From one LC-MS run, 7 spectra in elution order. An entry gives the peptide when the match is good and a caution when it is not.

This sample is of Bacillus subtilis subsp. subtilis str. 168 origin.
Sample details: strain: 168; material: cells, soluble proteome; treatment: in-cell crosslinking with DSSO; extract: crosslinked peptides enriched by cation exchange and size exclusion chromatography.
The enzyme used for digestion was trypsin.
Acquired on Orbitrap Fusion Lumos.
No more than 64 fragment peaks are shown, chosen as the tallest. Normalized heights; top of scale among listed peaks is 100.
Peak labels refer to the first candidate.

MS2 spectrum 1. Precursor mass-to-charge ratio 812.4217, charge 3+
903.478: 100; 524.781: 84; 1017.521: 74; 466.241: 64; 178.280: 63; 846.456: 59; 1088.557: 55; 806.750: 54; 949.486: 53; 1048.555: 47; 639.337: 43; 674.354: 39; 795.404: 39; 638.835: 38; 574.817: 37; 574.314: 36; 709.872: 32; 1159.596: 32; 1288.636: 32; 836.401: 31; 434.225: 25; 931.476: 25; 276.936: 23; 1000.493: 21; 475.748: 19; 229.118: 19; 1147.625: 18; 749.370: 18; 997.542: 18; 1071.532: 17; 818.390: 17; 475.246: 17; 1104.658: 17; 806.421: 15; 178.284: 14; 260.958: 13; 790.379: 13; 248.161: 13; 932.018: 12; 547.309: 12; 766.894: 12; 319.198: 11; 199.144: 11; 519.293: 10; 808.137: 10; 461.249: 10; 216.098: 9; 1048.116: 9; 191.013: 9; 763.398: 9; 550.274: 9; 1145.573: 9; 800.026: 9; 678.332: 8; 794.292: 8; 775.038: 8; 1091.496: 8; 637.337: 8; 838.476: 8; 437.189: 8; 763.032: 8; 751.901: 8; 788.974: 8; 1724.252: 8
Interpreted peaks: 248.161: y2 | 319.198: y3 | 434.225: y4 | 547.309: y5 | 846.456: y8 | 903.478: y9 | 1017.521: y10 | 1088.557: y11 | 1159.596: y12 | 1288.636: y13 | 437.189: b4 | 550.274: b5 | 678.332: b6 | 749.370: b7 | 836.401: b8 | 949.486: b9 | 475.246: b9^2+ | 1048.555: b10 | 524.781: b10^2+ | 1147.625: b11 | 574.314: b11^2+ | 638.835: b12^2+ | 674.354: b13^2+ | 709.872: b14^2+ | 766.894: b15^2+ | 795.404: b16^2+ | 1000.493: y10-NH3 | 1071.532: y11-NH3 | 818.390: b8-H2O | 931.476: b9-H2O | 466.241: b9-H2O^2+ | 806.421: precursor-H2O^3+ | 806.750: precursor-NH3^3+ | 199.144: internal VV | 229.118: internal VE | 475.748: b9^2+ 13C | 574.817: b11^2+ 13C | 639.337: b12^2+ 13C
Peptide call: NAHNIQASIVVEAANGPTTIDATK (0.99)
PTMs: none
Calculated monoisotopic mass: 2434.2452 Da
From protein: Catabolic NAD-specific glutamate dehydrogenase RocG (rocG, P39633)
Organism: Bacillus subtilis

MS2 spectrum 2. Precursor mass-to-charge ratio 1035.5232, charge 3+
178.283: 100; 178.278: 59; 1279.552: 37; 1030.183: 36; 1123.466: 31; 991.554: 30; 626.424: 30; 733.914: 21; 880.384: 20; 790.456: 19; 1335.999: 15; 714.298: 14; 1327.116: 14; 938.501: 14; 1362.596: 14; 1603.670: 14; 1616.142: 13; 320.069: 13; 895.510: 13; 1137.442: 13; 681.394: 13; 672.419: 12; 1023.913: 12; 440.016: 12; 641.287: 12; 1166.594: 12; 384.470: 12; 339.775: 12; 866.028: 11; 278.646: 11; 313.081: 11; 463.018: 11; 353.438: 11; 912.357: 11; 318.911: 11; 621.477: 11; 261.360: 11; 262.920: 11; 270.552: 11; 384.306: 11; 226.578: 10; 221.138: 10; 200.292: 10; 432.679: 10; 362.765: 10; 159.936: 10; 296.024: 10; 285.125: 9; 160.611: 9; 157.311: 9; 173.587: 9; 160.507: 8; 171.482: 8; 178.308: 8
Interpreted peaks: 880.384: y7 | 1123.466: y9 | 1279.552: y11 | 626.424: b6 | 733.914: b14^2+ | 790.456: b15^2+ | 991.554: b19^2+ | 1362.596: y12-CH4SO | 641.287: internal PGKNED
Peptide call: KVILTAPGKNEDVTIVM(ox)GVNEDQFDAER (0.60); or anything else (0.40)

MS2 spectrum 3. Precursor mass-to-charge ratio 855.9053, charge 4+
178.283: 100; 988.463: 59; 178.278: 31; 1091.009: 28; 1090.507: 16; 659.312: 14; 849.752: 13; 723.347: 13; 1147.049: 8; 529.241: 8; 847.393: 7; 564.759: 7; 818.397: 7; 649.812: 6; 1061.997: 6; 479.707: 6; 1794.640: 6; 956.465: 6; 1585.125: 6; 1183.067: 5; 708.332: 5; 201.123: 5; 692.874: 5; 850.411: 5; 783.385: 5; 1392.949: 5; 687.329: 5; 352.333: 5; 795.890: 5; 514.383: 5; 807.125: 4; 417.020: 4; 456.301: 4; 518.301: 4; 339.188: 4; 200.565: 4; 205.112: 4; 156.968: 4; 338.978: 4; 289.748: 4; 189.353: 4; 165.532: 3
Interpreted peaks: 988.463: y18^2+ | 659.312: y18^3+ | 1061.997: y19^2+ | 708.332: y19^3+ | 1090.507: y20^2+ | 1147.049: y21^2+ | 479.707: b9^2+ | 529.241: b10^2+ | 564.759: b11^2+ | 649.812: b13^2+ | 723.347: b14^2+ | 956.465: y18-CH4SO^2+ | 1091.009: y20^2+ 13C
Peptide call: NM(ox)HSTSVANVALGFPEGSVQM(ox)EHEGTGFVISR (0.60); or anything else (0.40)

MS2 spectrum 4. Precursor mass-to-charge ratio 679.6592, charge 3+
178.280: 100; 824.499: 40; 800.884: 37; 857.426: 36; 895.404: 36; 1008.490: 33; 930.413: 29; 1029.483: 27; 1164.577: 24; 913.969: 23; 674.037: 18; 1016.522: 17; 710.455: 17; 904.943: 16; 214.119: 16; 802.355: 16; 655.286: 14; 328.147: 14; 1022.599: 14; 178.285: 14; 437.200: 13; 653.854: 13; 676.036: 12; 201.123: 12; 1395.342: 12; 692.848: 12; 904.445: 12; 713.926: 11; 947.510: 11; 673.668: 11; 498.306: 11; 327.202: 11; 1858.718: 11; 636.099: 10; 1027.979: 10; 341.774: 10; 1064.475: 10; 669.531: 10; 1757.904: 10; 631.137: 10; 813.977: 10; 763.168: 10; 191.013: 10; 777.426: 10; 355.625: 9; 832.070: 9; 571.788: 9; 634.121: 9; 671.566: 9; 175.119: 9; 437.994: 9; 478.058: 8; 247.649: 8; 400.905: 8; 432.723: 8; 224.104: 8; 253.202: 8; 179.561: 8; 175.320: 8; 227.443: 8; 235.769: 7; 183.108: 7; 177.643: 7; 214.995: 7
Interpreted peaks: 895.404: y7 | 1008.490: y8 | 1164.577: y10 | 655.286: b5 | 328.147: b5^2+ | 802.355: b6 | 437.200: b7^2+ | 930.413: b8 | 1029.483: b9 | 571.788: b10^2+
Peptide call: HIQEM(ox)FAGVIDDEFIEK (0.90)
PTMs: oxidation on M5
Calculated monoisotopic mass: 2035.9561 Da
From protein: Heme-based aerotactic transducer HemAT (hemAT, O07621)
Organism: Bacillus subtilis

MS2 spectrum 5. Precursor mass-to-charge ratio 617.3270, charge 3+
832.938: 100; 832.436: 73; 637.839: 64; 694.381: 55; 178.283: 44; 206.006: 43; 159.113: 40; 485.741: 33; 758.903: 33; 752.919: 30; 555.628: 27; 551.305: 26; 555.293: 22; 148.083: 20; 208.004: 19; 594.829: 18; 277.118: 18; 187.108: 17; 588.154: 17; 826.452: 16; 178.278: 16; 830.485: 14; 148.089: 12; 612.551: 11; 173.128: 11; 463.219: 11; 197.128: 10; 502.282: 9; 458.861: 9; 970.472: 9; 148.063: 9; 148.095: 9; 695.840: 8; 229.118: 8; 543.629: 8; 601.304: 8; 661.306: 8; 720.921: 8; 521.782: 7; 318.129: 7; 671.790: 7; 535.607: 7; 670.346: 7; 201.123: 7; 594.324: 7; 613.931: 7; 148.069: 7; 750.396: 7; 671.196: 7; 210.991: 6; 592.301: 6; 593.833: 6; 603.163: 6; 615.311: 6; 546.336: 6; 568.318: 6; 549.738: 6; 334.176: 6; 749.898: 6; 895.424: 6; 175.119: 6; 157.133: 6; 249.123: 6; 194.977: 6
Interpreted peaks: 175.119: y1 | 546.336: y5 | 830.485: y8 | 594.324: y11^2+ | 637.839: y12^2+ | 694.381: y13^2+ | 758.903: y14^2+ | 832.436: y15^2+ | 555.293: y15^3+ | 187.108: b2 | 334.176: b3 | 463.219: b4 | 749.898: y14-H2O^2+ | 750.396: y14-NH3^2+ | 159.113: a2 | 555.628: y15^3+ 13C | 832.938: y15^2+ 13C
Peptide call: SVFEISDEINGLATKAR (0.99)
PTMs: none
Calculated monoisotopic mass: 1848.9581 Da
From protein: Dihydrolipoyllysine-residue acetyltransferase component of pyruvate dehydrogenase complex (pdhC, P21883)
Organism: Bacillus subtilis

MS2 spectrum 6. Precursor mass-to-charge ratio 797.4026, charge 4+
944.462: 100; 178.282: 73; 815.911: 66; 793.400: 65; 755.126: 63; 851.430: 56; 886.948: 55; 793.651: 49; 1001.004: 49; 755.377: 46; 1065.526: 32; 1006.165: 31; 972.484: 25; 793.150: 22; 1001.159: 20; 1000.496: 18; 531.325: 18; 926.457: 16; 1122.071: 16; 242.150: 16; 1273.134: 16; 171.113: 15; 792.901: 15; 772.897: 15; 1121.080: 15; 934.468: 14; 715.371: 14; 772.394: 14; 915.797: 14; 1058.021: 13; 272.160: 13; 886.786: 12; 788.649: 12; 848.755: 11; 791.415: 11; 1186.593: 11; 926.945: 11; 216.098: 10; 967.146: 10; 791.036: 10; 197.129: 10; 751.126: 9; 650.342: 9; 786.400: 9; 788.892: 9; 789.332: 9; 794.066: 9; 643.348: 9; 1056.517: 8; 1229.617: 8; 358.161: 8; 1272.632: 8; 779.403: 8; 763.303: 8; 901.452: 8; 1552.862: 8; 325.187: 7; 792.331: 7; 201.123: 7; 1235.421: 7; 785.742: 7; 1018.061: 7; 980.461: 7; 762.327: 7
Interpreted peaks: 531.325: y4 | 715.371: y12^2+ | 772.394: y13^2+ | 815.911: y14^2+ | 851.430: y15^2+ | 886.948: y16^2+ | 1001.004: y18^2+ | 1065.526: y19^2+ | 1122.071: y20^2+ | 1272.632: y23^2+ | 848.755: y23^3+ | 934.468: y26^3+ | 972.484: y27^3+ | 1006.165: y28^3+ | 171.113: b2 | 272.160: b3 | 944.462: b10 | 1186.593: b12 | 1056.517: y19-H2O^2+ | 926.457: b10-H2O | 792.901: precursor-H2O^4+ | 793.150: precursor-NH3^4+ | 201.123: internal SI | 216.098: internal TN | 358.161: internal EID | 772.897: y13^2+ 13C | 793.400: precursor-NH3^4+ 13C | 793.651: precursor-NH3^4+ 13C2 | 1273.134: y23^2+ 13C
Peptide call: GITNGSISDVIEIDAASNNGVDEIRDIRDK (0.90)
PTMs: none
Calculated monoisotopic mass: 3185.5800 Da
From protein: DNA polymerase III subunit tau (dnaX, P09122)
Organism: Bacillus subtilis

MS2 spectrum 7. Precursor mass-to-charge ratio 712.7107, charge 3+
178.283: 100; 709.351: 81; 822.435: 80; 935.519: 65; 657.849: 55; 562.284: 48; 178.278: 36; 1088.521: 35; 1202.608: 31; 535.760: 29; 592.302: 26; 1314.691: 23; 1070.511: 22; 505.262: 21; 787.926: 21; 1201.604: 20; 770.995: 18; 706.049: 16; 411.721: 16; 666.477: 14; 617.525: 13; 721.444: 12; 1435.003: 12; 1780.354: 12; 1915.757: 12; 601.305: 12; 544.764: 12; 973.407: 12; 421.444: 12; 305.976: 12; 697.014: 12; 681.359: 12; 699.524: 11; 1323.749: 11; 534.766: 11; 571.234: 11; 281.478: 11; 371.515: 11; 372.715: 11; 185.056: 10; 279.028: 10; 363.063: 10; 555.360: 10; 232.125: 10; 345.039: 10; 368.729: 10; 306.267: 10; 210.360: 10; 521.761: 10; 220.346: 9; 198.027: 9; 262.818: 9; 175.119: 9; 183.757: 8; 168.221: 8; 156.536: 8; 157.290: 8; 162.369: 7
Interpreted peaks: 505.262: y5 | 562.284: y6 | 709.351: y7 | 822.435: y8 | 411.721: y8^2+ | 935.519: y9 | 1088.521: b10 | 544.764: b10^2+ | 1201.604: b11 | 601.305: b11^2+ | 1314.691: b12 | 657.849: b12^2+ | 787.926: b14^2+ | 1070.511: b10-H2O | 535.760: b10-H2O^2+ | 592.302: b11-H2O^2+
Peptide call: GISREESLESILIFGGAETK (0.90)
PTMs: none
Calculated monoisotopic mass: 2135.1110 Da
From protein: Beta-phosphoglucomutase (yvdM, O06995)
Organism: Bacillus subtilis